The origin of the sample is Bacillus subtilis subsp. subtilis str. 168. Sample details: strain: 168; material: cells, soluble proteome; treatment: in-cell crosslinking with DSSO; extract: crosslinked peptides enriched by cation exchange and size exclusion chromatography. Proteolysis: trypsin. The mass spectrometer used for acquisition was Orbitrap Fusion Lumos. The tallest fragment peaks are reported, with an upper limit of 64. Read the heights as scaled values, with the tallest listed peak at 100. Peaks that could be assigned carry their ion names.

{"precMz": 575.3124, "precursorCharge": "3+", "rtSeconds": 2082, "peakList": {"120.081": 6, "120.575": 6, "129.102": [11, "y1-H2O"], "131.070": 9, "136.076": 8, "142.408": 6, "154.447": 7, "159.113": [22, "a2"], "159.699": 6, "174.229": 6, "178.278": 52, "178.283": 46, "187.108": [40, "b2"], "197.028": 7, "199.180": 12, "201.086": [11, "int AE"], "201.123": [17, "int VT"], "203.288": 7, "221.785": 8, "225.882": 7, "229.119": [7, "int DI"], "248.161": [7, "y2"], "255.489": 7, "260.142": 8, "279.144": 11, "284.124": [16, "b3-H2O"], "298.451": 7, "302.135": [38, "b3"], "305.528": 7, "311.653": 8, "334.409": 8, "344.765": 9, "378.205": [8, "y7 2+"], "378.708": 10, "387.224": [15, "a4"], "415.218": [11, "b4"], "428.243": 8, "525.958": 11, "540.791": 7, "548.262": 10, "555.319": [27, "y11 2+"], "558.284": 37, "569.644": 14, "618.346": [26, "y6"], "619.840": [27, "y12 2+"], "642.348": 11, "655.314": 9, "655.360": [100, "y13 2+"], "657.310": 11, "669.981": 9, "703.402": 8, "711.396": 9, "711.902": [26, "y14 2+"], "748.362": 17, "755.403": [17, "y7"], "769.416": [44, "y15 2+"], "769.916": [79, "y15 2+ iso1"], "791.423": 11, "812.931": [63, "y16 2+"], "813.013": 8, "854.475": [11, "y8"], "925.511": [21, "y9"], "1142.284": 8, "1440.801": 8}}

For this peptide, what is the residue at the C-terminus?
K (lysine).

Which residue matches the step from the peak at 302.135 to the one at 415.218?
The spacing of 113.083 matches leucine or isoleucine (L/I), whose residue mass is 113.084.

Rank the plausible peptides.
#1 VSDIAEALAVHPSSVTK - 0.99

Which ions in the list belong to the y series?
y2, y6, y7, y8, y9, y11, y12, y13, y14, y15 and y16.